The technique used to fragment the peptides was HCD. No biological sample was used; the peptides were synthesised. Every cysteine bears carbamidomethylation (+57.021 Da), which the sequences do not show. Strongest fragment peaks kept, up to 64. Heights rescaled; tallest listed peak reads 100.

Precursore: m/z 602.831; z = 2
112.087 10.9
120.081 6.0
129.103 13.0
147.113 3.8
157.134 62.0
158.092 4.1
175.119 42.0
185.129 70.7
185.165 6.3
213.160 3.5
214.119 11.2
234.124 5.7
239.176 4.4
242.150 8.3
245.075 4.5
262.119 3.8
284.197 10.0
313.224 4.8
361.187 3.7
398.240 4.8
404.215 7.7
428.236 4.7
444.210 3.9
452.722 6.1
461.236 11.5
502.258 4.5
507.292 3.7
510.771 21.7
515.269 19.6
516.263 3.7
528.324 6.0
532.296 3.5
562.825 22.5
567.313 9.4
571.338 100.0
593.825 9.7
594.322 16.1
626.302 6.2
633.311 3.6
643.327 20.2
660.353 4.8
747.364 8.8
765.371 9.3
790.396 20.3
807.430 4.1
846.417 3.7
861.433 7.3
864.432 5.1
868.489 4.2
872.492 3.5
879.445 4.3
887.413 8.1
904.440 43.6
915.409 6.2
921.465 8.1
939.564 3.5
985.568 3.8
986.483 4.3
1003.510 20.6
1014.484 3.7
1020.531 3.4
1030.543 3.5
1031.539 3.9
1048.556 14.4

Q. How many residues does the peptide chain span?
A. Length: 10 residues.

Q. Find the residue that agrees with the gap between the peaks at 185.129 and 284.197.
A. That is a gap of 99.068, so it matches valine (V) (residue mass 99.068).

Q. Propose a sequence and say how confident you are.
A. ALVNFQSNRR - confident

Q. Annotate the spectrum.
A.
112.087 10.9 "imm R-NH3"
120.081 6.0 "imm F"
129.103 13.0 "unknown"
147.113 3.8 "unknown"
157.134 62.0 "a2"
158.092 4.1 "y1-NH3"
175.119 42.0 "y1"
185.129 70.7 "b2"
185.165 6.3 "int LV-CO"
213.160 3.5 "int LV"
214.119 11.2 "int VN"
234.124 5.7 "int NF-CO"
239.176 4.4 "unknown"
242.150 8.3 "unknown"
245.075 4.5 "unknown"
262.119 3.8 "int NF"
284.197 10.0 "b3"
313.224 4.8 "unknown"
361.187 3.7 "int VNF"
398.240 4.8 "b4"
404.215 7.7 "y6++"
428.236 4.7 "y3-NH3"
444.210 3.9 "unknown"
452.722 6.1 "y7-NH3++"
461.236 11.5 "y7++"
502.258 4.5 "y8-NH3++"
507.292 3.7 "unknown"
510.771 21.7 "y8++"
515.269 19.6 "y4-NH3"
516.263 3.7 "unknown"
528.324 6.0 "unknown"
532.296 3.5 "y4"
562.825 22.5 "unknown"
567.313 9.4 "y9++"
571.338 100.0 "unknown"
593.825 9.7 "p-H2O++"
594.322 16.1 "p-NH3++"
626.302 6.2 "unknown"
633.311 3.6 "unknown"
643.327 20.2 "y5-NH3"
660.353 4.8 "y5"
747.364 8.8 "unknown"
765.371 9.3 "unknown"
790.396 20.3 "y6-NH3"
807.430 4.1 "unknown"
846.417 3.7 "unknown"
861.433 7.3 "unknown"
864.432 5.1 "unknown"
868.489 4.2 "unknown"
872.492 3.5 "unknown"
879.445 4.3 "unknown"
887.413 8.1 "unknown"
904.440 43.6 "y7-NH3"
915.409 6.2 "unknown"
921.465 8.1 "y7"
939.564 3.5 "unknown"
985.568 3.8 "unknown"
986.483 4.3 "unknown"
1003.510 20.6 "y8-NH3"
1014.484 3.7 "unknown"
1020.531 3.4 "y8"
1030.543 3.5 "b9"
1031.539 3.9 "b9 13C"
1048.556 14.4 "unknown"

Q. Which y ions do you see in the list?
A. y1, y4, y5, y6, y7, y8 and y9.

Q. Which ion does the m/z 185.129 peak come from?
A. The peak at m/z 185.129 is b2: the first 2 residues (AL), charge 1+.

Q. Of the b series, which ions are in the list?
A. b2, b3, b4 and b9.